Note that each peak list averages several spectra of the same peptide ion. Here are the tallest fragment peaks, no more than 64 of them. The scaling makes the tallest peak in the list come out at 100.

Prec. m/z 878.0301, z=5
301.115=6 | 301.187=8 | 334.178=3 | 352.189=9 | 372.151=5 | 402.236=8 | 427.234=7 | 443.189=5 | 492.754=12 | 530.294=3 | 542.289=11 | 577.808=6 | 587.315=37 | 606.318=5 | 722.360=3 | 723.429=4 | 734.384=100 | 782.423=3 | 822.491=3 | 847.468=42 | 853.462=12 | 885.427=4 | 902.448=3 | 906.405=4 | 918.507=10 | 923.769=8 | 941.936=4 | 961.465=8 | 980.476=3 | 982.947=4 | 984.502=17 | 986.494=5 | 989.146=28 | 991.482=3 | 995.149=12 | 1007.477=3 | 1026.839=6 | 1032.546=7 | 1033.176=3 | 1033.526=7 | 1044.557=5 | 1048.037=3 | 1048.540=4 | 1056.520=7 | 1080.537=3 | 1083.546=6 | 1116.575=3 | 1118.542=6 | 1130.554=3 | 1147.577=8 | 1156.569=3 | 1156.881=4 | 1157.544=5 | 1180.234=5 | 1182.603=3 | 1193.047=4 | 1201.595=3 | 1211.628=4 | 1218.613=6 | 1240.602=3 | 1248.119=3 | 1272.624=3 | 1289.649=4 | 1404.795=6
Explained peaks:
y3	301.187
y4	402.236
y5	530.294
y6	587.315
y7	734.384
y8	847.468
y9	918.507
y10	1033.526
b7	782.423
b8	853.462
b8 2+	427.234
b9	984.502
b9 2+	492.754
b10 2+	542.289
b11 2+	577.808
b12	1211.628
b12 2+	606.318
b21 2+	1048.037
b22 2+	1116.575
b25 3+	885.427
b26 3+	923.769
b27 3+	961.465
b28 3+	995.149
b30 3+	1056.520
b32 3+	1118.542
b33 3+	1156.881
y11-H2O	1130.554
y12-H2O	1201.595
y13-H2O	1272.624
b14-H2O 2+	722.360
b21 2+ M+1	1048.540
Top hit: TC[Carbamidomethyl]PKPVVAMVAGYSIGGGHVLHMMC[Carbamidomethyl]DLTIAADN[Deamidated]AIFGQTGPK
Reliability: secure, 99%
Mods: carbamidomethylation on C2, carbamidomethylation on C25 and deamidation on N33
Molecular formula: C191H305N51O57S5
Theoretical neutral mass: 4385.1139 Da
Explained intensity: 68%
Protein: 1,4-dihydroxy-2-naphthoyl-CoA synthase (menB, P0ABU0)
Protein's organism: Escherichia coli

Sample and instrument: The sample analysed here came from Escherichia coli. The data were collected using HCD fragmentation.